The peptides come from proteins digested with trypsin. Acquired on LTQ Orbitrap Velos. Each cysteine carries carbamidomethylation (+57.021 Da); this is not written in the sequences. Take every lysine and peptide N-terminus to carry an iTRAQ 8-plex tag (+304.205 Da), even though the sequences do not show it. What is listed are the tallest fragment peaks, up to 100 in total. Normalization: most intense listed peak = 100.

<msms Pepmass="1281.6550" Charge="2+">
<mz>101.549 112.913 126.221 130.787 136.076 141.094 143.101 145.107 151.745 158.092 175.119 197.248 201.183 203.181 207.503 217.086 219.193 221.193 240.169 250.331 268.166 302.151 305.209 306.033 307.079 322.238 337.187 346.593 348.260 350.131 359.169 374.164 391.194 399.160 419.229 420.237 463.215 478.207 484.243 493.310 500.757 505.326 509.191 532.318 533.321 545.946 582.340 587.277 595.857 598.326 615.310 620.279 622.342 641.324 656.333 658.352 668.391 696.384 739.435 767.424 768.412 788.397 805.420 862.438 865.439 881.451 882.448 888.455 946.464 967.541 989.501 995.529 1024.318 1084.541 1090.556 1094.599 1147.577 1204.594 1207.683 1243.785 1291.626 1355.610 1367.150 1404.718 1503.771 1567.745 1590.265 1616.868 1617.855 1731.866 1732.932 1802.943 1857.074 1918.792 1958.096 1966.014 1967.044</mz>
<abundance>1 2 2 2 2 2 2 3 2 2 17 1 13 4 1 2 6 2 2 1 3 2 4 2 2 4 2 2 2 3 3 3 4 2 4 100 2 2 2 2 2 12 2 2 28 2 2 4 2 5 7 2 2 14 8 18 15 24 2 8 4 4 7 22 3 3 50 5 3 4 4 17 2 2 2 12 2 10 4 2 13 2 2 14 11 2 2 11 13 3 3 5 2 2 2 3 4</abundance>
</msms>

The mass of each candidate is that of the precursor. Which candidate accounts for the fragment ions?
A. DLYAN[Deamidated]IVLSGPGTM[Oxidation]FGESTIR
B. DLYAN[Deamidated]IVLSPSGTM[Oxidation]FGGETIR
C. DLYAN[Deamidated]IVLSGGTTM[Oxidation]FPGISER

DLYAN[Deamidated]IVLSGGTTM[Oxidation]FPGISER, listed as C. Count the b and y ions that match: 10 for A, 10 for B and 13 for C.

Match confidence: very strong, 99%
Peak identities: 136.08 Imm-Y, 158.09 y1-17, 175.12 y1, 268.17 internal PGI, 302.15 internal FPG, 305.21 whole tag, 350.13 internal YAN[Deamidated], 374.16 y3-17, 391.19 y3, 420.24 b1, 463.22 internal LYAN[Deamidated], 505.33 a2, 533.32 b2, 641.32 y6-17, 658.35 y6, 668.39 a3, 696.38 b3, 767.42 b4, 788.40 y7-17, 805.42 y7, 882.45 b5, 888.46 y8-64, 967.54 a6, 989.50 y9-64, 995.53 b6, 1090.56 y10-64, 1094.60 b7, 1147.58 y11-64, 1204.59 y12-64, 1207.68 b8, 1291.63 y13-64, 1355.61 y13, 1503.77 y15-64, 1616.87 y16-64